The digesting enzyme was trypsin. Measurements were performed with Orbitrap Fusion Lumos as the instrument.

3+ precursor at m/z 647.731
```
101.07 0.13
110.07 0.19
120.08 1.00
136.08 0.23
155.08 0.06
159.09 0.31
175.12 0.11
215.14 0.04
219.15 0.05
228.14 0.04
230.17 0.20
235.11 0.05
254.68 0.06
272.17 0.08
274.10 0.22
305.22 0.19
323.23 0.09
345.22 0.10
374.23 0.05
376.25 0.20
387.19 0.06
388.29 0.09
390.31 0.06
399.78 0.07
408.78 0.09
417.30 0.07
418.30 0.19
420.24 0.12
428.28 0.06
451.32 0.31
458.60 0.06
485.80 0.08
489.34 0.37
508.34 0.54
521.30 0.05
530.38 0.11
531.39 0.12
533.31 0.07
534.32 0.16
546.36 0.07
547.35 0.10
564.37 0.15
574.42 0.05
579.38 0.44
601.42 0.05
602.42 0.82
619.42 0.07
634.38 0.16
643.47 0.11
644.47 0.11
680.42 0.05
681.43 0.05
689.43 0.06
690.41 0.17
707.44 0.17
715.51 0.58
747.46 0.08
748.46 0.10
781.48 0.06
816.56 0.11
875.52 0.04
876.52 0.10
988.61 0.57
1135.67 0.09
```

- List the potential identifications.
  - [TMTpro]-ALLLTGDFVQAGK[TMTpro], probability 0.99

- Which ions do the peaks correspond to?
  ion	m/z
imm F	120.08
b3	602.42
b4	715.51
b7	988.61
y2	508.34
y3	579.38
b2	489.34
y1	451.32
TGD internal	274.10
b1	376.25
intact tag	305.22
y4	707.44
y4-NH3	690.41
imm Q	101.07
b5	816.56
b8	1135.67
y4-H2O	689.43
y2^2	254.68
LTGD internal	387.19
a3	574.42
VQ internal	228.14
LT internal	215.14

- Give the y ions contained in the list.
  y1, y2, y3 and y4.

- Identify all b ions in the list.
  b1, b2, b3, b4, b5, b7 and b8.

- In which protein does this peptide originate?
  Large ribosomal subunit protein mL46 (Mrpl46, Q9EQI8), residues 234 to 246.

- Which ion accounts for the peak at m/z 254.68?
  The ion y2^2 gives the peak at m/z 254.68; it corresponds to the last 2 residues (GK), charge 2+.